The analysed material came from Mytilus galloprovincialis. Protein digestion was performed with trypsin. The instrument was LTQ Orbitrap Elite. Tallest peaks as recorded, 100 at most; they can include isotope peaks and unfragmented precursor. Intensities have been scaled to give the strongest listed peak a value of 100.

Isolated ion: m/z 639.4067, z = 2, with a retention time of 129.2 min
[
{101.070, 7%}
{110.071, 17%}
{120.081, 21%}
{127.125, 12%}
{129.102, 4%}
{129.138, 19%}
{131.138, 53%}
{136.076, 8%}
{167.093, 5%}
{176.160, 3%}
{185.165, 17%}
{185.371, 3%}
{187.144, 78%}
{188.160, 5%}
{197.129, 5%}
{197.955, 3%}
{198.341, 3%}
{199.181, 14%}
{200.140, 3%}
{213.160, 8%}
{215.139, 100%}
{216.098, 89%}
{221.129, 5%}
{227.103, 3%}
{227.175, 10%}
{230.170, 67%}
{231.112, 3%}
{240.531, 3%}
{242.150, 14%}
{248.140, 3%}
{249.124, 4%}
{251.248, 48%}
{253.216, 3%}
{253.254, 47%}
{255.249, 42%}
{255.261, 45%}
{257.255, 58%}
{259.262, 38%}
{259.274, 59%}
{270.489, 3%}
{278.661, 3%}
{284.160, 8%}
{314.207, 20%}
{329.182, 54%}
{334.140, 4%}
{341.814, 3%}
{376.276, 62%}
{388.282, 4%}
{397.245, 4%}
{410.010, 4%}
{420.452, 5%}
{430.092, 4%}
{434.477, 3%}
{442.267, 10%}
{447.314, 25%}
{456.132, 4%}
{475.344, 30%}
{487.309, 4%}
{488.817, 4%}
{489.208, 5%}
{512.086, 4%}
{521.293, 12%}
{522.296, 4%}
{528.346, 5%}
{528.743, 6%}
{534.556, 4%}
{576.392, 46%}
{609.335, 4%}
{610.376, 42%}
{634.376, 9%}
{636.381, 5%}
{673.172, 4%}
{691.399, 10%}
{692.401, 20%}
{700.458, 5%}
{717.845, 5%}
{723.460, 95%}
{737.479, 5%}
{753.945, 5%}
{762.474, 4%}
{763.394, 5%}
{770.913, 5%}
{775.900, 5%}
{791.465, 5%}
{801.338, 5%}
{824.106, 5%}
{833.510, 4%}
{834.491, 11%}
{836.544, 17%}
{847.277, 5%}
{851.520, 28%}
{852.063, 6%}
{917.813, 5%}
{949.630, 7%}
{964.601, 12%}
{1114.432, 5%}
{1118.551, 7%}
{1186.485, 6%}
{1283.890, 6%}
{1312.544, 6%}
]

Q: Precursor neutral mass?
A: Mass (neutral) 1276.799 Da, computed as (m/z − 1.00728) × 2.

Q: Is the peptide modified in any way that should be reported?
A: Yes, it carries a TMT 6/10/11-plex tag on K9.

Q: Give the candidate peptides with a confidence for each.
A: TNLLIIYAK[+229.1629] [near certain, 99%]

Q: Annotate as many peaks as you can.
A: reporter 127.125; reporter 129.138; reporter 131.138; immonium Y 136.076; b2 216.098; intact tag 230.170; b3 329.182; y1 376.276; b4 442.267; y2 447.314; y3 610.376; y4 723.460; y5 836.544; y6 949.630